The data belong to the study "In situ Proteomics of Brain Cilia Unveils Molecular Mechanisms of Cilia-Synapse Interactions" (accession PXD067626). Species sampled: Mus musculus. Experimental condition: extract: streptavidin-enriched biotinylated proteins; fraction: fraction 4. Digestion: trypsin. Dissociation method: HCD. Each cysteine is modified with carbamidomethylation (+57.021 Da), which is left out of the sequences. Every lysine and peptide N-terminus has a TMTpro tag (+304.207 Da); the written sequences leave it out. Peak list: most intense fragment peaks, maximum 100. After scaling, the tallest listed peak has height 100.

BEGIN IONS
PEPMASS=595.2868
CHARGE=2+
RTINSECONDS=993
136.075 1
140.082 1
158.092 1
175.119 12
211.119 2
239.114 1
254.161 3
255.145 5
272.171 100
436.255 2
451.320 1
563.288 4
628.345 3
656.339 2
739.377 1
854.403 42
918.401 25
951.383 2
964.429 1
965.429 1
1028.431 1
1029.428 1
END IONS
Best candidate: MGYM(+15.99)DPR
Confidence: secure, 99%
Modifications: oxidation on M4; Chemical formula: C44[13C]7H81N11[15N]2O15S2; Mass error: -0.1 ppm; Matched intensity: 94%; Backbone bonds with an ion: 4 of 6; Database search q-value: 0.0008; From protein: Splicing factor, proline- and glutamine-rich (Sfpq, Q8VIJ6); Position in protein: 592-598; Measured neutral mass: 1188.559 Da
Explained peaks: 136.075 is Y immonium, 158.092 is y1-NH3+, 175.119 is y1+, 254.161 is y2-H2O+, 255.145 is y2-NH3+, 272.171 is y2+, 436.255 is b1+, 563.288 is prec-CH4SO++, 628.345 is a3+, 656.339 is b3+, 739.377 is b4-CH4SO+, 854.403 is b5-CH4SO+, 918.401 is b5+